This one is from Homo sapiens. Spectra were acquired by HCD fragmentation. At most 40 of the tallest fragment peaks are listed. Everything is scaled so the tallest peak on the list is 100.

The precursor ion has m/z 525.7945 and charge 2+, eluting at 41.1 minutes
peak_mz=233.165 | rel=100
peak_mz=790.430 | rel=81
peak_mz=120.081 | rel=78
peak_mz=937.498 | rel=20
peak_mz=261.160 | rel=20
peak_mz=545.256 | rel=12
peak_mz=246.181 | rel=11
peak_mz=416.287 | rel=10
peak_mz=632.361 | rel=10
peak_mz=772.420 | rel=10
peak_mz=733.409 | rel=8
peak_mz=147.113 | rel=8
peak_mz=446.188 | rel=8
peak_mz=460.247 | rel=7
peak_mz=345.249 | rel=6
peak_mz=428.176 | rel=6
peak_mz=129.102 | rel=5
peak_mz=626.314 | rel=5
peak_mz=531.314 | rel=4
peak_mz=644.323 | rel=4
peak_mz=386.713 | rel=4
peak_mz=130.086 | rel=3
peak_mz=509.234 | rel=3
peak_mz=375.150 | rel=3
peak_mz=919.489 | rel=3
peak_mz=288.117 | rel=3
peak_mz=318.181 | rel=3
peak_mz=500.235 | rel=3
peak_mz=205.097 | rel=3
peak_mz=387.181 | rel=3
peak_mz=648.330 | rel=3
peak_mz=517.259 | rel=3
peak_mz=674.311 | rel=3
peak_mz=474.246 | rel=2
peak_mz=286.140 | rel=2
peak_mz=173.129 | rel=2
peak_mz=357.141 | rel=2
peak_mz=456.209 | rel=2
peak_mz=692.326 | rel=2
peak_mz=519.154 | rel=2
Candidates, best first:
#1 LFGTTDAVVK: confident, 99%
Formula: C48H79N11O15
Protein: Coatomer subunit alpha (COPA, P53621)
Location: 189-198
Organism: Homo sapiens
Order not fixed by the main ion series: none
Ion assignments:
peak_mz=233.165 | rel=100 | id=a2
peak_mz=790.430 | rel=81 | id=y8
peak_mz=120.081 | rel=78 | id=imm. F
peak_mz=937.498 | rel=20 | id=y9
peak_mz=261.160 | rel=20 | id=b2
peak_mz=545.256 | rel=12 | id=none
peak_mz=246.181 | rel=11 | id=y2
peak_mz=416.287 | rel=10 | id=y4
peak_mz=632.361 | rel=10 | id=y6
peak_mz=772.420 | rel=10 | id=y8-H2O
peak_mz=733.409 | rel=8 | id=y7
peak_mz=147.113 | rel=8 | id=y1
peak_mz=446.188 | rel=8 | id=none
peak_mz=460.247 | rel=7 | id=y9-H2O^2
peak_mz=345.249 | rel=6 | id=y3
peak_mz=428.176 | rel=6 | id=none
peak_mz=129.102 | rel=5 | id=y1-H2O
peak_mz=626.314 | rel=5 | id=none
peak_mz=531.314 | rel=4 | id=y5
peak_mz=644.323 | rel=4 | id=none
peak_mz=386.713 | rel=4 | id=y8-H2O^2
peak_mz=130.086 | rel=3 | id=y1-NH3
peak_mz=509.234 | rel=3 | id=none
peak_mz=375.150 | rel=3 | id=internal-GTTD
peak_mz=919.489 | rel=3 | id=y9-H2O
peak_mz=288.117 | rel=3 | id=internal-TDA
peak_mz=318.181 | rel=3 | id=b3
peak_mz=500.235 | rel=3 | id=none
peak_mz=205.097 | rel=3 | id=internal-FG
peak_mz=387.181 | rel=3 | id=none
peak_mz=648.330 | rel=3 | id=none
peak_mz=517.259 | rel=3 | id=none
peak_mz=674.311 | rel=3 | id=none
peak_mz=474.246 | rel=2 | id=none
peak_mz=286.140 | rel=2 | id=internal-DAV
peak_mz=173.129 | rel=2 | id=none
peak_mz=357.141 | rel=2 | id=none
peak_mz=456.209 | rel=2 | id=none
peak_mz=692.326 | rel=2 | id=none
peak_mz=519.154 | rel=2 | id=none